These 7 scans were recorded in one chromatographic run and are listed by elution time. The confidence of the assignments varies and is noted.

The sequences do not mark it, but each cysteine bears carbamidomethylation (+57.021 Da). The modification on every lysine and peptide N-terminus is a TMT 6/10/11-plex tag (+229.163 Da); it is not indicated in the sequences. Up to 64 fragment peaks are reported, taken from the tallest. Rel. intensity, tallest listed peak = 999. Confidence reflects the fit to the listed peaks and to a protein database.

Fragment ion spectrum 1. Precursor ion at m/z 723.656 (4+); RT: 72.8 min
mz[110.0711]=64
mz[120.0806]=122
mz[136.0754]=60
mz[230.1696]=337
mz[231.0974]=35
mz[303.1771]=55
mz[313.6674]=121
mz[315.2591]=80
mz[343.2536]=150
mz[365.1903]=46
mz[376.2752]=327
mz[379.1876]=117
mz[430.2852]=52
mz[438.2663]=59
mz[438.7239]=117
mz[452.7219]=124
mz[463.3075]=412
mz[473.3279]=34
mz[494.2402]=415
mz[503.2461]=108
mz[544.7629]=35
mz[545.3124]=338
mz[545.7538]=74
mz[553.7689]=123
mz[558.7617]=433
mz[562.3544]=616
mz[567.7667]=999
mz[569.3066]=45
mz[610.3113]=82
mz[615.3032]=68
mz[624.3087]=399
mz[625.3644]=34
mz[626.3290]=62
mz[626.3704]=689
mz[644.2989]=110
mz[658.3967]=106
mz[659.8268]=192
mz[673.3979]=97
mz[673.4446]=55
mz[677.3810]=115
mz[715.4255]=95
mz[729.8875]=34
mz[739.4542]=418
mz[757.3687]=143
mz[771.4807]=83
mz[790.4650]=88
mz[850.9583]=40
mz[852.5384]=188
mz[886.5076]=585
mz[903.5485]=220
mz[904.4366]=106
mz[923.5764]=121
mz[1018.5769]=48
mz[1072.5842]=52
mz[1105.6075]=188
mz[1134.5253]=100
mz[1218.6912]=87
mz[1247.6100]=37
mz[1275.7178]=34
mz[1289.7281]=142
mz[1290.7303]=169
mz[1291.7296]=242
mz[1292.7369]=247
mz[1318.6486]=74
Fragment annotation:
H immonium: 110.07
F immonium: 120.08
intact tag: 230.17
y1+: 376.28
b6-NH3++: 438.72
y2+: 463.31
y4+: 673.44
b11++: 729.89
What it could be:
#1 AEQPHTFHPALLQFLVCPLSK: 60%

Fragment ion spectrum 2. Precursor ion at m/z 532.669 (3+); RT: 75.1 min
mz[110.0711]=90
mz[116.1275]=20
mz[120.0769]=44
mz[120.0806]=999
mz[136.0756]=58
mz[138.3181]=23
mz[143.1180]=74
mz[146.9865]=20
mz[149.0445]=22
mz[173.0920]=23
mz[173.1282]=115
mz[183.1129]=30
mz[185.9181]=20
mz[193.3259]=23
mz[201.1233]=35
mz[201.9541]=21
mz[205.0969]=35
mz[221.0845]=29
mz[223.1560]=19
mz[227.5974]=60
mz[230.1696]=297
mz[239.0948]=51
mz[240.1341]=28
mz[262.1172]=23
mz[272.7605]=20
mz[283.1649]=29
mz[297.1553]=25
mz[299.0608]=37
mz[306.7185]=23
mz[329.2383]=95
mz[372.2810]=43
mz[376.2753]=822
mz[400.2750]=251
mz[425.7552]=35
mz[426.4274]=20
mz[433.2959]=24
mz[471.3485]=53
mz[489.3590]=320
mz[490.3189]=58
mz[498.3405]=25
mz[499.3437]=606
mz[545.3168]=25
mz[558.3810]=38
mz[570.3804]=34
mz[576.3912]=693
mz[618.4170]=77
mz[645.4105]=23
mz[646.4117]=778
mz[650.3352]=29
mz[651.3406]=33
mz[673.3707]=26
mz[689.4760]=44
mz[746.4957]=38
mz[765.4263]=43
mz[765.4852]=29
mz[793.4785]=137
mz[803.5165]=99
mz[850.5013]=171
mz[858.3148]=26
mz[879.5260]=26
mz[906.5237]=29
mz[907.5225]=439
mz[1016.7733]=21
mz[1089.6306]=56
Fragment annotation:
F immonium: 120.08
internal LS-CO: 173.13
internal LS-H2O: 183.11
internal LS: 201.12
internal FG: 205.10
intact tag: 230.17
internal FGG: 262.12
b1+: 329.24
a2+: 372.28
y1+: 376.28
b2+: 400.28
a3+: 471.35
y2+: 489.36
b3+: 499.34
y3-H2O+: 558.38
y3+: 576.39
a4+: 618.42
b4+: 646.41
y4+: 689.48
y5+: 746.50
a5+: 765.49
b5+: 793.48
y6+: 803.52
b6+: 850.50
a7+: 879.53
b7+: 907.52
b9-H2O+: 1089.63
What it could be:
#1 VAVFFGGLSIK: 99%
PTMs: only the fixed ones; Bonds covered: 10 of 10; Order taken from the database: none

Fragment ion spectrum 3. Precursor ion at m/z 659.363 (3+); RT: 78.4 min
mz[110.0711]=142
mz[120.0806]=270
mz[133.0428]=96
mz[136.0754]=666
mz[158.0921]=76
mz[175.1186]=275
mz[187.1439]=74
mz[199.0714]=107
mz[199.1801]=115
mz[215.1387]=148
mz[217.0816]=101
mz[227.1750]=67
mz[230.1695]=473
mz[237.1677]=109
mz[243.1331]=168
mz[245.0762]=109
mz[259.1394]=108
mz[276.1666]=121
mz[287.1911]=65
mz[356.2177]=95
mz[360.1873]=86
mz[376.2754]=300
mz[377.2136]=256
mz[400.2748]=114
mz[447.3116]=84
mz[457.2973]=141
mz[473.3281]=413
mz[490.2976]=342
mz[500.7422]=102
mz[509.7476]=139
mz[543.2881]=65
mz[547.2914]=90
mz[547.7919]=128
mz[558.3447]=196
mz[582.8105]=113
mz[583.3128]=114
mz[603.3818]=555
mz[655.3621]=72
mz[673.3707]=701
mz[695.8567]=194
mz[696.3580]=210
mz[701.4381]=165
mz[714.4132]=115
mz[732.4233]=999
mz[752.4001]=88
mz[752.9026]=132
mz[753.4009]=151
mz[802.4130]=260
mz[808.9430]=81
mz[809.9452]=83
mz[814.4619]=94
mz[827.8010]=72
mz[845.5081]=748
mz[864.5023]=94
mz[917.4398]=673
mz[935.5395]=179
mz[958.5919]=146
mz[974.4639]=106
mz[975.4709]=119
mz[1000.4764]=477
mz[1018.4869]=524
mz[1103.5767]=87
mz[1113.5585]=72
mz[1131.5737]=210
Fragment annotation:
y1-NH3+: 158.09
y1+: 175.12
internal TL-CO: 187.14
internal TD-H2O: 199.07
internal LI-CO: 199.18
internal TL: 215.14
internal TD: 217.08
internal LI: 227.18
intact tag: 230.17
internal IE: 243.13
internal DE: 245.08
y2-NH3+: 259.14
y2+: 276.17
b1+: 287.19
internal LIE: 356.22
y3-NH3+: 360.19
y3+: 377.21
b2+: 400.27
b3+: 457.30
y4+: 490.30
b4+: 558.34
y5+: 603.38
b5-H2O+: 655.36
b5+: 673.37
y6-H2O+: 714.41
y6+: 732.42
b6+: 802.41
y7+: 845.51
b7+: 917.44
y8+: 958.59
b8-H2O+: 1000.48
b8+: 1018.49
a9+: 1103.58
b9-H2O+: 1113.56
b9+: 1131.57
What it could be:
#1 GLGTDEDTLIEILTTR: 99%
PTMs: only the fixed ones; Bonds covered: 15 of 15; Order taken from the database: none

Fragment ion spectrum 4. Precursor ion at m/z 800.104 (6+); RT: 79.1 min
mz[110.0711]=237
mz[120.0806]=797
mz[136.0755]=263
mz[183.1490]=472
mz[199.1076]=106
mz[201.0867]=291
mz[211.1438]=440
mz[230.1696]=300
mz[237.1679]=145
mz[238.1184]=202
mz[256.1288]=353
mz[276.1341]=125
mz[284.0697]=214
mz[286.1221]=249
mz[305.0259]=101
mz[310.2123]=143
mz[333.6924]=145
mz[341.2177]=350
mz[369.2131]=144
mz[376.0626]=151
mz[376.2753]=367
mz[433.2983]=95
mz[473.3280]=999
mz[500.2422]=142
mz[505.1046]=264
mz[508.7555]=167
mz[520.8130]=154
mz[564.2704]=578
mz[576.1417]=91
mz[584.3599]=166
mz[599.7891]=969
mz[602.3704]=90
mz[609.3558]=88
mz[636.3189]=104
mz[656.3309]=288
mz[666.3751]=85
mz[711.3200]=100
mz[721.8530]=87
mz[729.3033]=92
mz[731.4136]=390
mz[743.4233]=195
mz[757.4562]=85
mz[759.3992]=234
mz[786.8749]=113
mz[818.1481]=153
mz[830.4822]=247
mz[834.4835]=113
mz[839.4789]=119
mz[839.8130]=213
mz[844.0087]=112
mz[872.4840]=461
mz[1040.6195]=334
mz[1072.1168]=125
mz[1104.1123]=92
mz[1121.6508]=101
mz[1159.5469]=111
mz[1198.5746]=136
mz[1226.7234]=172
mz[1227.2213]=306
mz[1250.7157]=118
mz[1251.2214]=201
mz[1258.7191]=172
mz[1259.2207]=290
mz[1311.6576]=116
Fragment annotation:
H immonium: 110.07
Y immonium: 136.08
intact tag: 230.17
internal PTG-H2O: 238.12
internal PTG: 256.13
internal PIV: 310.21
b4++: 333.69
internal LNL: 341.22
internal LPTG: 369.21
b7++: 500.24
b8++: 564.27
b9++: 599.79
b3+: 609.36
b10++: 656.33
b4+: 666.38
b11++: 721.85
y17+++: 839.48
y17+++ 13C: 839.81
y10++: 844.01
y14-CH4SO++: 1072.12
y14++: 1104.11
b9+: 1198.57
y17-CH4SO++: 1226.72
y17-CH4SO++ 13C: 1227.22
y17++: 1258.72
y17++ 13C: 1259.22
b10+: 1311.66
What it could be:
#1 HLEGMSDQAIMELNLPTGIPIVYELDQNLKPTKPM[Oxidation]R: 90%
PTMs: oxidation on M35; Bonds covered: 10 of 35; Order taken from the database: H1-E3, M5-D7, E12-I19, P20-V22, Y23-D26, Q27-R36

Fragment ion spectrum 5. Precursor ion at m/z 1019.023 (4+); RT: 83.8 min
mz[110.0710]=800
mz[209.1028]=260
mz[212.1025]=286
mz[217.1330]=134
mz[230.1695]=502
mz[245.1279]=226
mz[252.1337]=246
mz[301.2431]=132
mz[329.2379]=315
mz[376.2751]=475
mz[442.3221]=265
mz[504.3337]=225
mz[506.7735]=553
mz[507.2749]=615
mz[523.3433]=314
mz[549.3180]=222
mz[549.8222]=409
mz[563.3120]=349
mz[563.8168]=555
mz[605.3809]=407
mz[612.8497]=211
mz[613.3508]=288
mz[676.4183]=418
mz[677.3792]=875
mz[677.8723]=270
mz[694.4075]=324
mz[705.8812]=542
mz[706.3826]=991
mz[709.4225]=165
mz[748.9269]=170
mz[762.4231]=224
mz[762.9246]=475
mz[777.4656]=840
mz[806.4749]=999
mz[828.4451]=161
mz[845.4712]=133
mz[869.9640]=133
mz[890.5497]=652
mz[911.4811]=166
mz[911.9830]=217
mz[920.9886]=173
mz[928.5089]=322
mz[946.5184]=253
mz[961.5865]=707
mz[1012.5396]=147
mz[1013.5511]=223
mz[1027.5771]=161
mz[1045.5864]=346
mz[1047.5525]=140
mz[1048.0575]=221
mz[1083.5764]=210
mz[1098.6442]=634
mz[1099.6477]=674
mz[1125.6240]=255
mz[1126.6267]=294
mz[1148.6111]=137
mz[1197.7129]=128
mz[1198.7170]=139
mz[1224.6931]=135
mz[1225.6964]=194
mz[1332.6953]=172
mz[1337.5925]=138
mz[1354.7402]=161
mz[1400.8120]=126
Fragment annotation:
H immonium: 110.07
intact tag: 230.17
y1+: 376.28
y2+: 523.34
b4+: 677.38
y3+: 709.42
y4+: 806.47
b6-NH3+: 828.45
b6+: 845.47
b7-H2O+: 928.51
b7+: 946.52
b8-H2O+: 1027.58
b8+: 1045.59
y7+: 1148.61
y9+: 1332.70
What it could be:
#1 IGYNPATVPFVPISGWHGDNM[Oxidation]LEPSPNMPWFK: 90%
PTMs: oxidation on M21; Bonds covered: 10 of 31; Order taken from the database: I1-N4, P5-A6, P9-E23, P24-S25, P26-M28
Likely interfering peptide: VIHDNFGIVEGLMTTVHAITATQK (3+, m/z 1018.57): b2+ 442.32, y2+ 504.33, y3+ 605.38, y4+ 676.42, b4+ 694.41, y5+ 777.47, y6+ 890.55, y7+ 961.59, b7+ 1012.54, y8+ 1098.64, b8+ 1125.62, y9+ 1197.71, b9+ 1224.69

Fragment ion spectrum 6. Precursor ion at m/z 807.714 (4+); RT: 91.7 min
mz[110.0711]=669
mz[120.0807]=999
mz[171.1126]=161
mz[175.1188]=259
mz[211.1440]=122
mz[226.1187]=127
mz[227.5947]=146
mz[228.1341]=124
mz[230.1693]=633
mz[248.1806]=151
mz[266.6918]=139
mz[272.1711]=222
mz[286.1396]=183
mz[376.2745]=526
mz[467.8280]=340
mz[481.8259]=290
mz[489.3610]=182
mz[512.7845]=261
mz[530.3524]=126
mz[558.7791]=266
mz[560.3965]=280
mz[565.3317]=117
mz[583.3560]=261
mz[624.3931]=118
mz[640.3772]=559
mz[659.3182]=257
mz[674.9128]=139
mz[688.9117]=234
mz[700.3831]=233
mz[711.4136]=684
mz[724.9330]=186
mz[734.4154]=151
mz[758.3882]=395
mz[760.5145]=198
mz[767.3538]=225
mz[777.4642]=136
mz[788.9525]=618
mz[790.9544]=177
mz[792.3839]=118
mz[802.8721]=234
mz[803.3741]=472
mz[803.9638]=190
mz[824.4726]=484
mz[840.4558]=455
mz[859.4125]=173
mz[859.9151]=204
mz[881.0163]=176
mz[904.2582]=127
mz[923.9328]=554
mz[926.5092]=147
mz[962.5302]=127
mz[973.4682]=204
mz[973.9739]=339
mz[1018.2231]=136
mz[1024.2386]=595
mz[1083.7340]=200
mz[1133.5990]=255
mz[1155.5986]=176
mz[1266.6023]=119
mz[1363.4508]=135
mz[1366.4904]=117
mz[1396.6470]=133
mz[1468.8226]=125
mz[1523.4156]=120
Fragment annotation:
F immonium: 120.08
y1+: 175.12
intact tag: 230.17
y2++: 266.69
internal PST: 286.14
b4++: 481.83
b5++: 530.35
b7++: 624.39
b8++: 688.91
y11++: 734.42
b10++: 788.95
y12++: 790.95
b11++: 824.47
b12++: 881.02
y15++: 926.51
y22+++: 962.53
y19++: 1133.60
What it could be:
#1 IYKVPSTEAEALASSLMGLFEKR: 90%
PTMs: only the fixed ones; Bonds covered: 10 of 22; Order taken from the database: Y2-V4, S6-T7, A9-E10, A13-E21
Likely interfering peptide: INQDPQVMLAPLISIALK (3+, m/z 808.15): y1+ 376.27, y2+ 489.36, y3+ 560.40, b4+ 700.38, y5+ 760.51, y8+ 1083.73, b8+ 1155.60

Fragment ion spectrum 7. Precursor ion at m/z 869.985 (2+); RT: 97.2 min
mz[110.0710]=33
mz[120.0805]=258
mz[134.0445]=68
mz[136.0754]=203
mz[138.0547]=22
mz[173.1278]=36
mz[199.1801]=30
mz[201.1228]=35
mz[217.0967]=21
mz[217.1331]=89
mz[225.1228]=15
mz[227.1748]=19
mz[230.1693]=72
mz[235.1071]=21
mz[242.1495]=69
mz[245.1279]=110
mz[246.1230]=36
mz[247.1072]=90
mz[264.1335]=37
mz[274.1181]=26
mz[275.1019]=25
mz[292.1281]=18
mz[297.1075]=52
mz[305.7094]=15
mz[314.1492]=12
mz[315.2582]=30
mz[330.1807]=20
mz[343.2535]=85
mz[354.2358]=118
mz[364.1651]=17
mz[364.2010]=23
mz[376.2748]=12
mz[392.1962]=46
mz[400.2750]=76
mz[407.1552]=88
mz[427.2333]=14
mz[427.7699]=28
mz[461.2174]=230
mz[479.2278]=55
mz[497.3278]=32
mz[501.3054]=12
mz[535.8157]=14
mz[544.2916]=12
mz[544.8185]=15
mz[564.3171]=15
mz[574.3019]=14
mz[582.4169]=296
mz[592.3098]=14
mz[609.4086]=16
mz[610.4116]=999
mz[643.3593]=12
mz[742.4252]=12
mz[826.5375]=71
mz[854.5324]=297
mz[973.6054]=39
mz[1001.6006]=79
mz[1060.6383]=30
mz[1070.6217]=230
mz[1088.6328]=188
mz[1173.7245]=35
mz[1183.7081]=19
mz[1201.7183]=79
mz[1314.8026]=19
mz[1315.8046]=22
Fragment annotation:
F immonium: 120.08
y1+: 134.04
Y immonium: 136.08
internal SL-CO: 173.13
internal LL-CO: 199.18
internal SL: 201.12
internal FS-H2O: 217.10
internal PF-CO: 217.13
internal LL: 227.17
intact tag: 230.17
internal FS: 235.11
internal LQ: 242.15
internal PF: 245.13
internal QY-CO: 264.13
internal QY: 292.13
y2+: 297.11
a1+: 315.26
b1+: 343.25
internal PFF: 392.20
b2+: 400.28
y3-H2O+: 407.16
internal PFFS: 479.23
b3+: 497.33
a4+: 582.42
internal PFFSL: 592.31
b4+: 610.41
a6+: 826.54
b6+: 854.53
a7+: 973.61
b7+: 1001.60
a8+: 1060.64
b8-H2O+: 1070.62
b8+: 1088.63
a9+: 1173.72
b9-H2O+: 1183.71
b9+: 1201.72
b10+: 1314.80
b10+ 13C: 1315.80
What it could be:
#1 LGPIPFFSLLQYD: 99%
PTMs: only the fixed ones; Bonds covered: 11 of 12; Order taken from the database: P5-F6

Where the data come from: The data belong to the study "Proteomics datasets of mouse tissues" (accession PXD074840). The origin of the sample is Mus musculus. The enzyme used for digestion was trypsin. Measured on Orbitrap Exploris 240 (HCD).